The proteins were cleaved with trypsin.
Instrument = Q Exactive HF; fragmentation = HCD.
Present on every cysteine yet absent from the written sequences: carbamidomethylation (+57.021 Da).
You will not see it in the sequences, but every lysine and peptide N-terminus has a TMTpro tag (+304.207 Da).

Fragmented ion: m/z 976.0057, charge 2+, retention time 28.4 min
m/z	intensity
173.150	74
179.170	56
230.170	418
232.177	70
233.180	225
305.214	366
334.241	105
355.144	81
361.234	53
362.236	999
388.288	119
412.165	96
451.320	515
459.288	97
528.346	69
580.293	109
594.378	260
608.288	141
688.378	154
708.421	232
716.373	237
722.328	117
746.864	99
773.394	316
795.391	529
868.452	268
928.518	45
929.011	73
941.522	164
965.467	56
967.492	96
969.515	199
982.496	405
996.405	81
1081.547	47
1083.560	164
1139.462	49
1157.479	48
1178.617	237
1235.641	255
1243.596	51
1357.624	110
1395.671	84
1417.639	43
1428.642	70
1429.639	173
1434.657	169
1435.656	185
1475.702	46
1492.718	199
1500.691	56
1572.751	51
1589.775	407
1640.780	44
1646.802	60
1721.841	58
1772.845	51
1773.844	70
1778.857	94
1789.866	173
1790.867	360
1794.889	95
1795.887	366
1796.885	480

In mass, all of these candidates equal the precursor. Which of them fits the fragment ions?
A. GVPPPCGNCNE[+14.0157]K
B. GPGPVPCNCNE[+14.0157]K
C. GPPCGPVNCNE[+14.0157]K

Answer: C, GPPCGPVNCNE[+14.0157]K.

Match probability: 0.90
Fragment matches: whole tag 305.214 | a1 334.241 | int(PPC) 355.144 | b1 362.236 | int(PPCG) 412.165 | y1 451.320 | b2 459.288 | a3 528.346 | y2 594.378 | int(PPCGPV) 608.288 | a4 688.378 | y3 708.421 | b4 716.373 | y10++ 746.864 | b5 773.394 | y11++ 795.391 | y4 868.452 | a7 941.522 | y5-NH3 965.467 | p-NH3++ 967.492 | b7 969.515 | y5 982.496 | b8 1083.560 | y7 1178.617 | y8 1235.641 | b9 1243.596 | b10 1357.624 | y9 1395.671 | y10-NH3 1475.702 | y10 1492.718 | b11 1500.691 | y11-NH3 1572.751 | y11 1589.775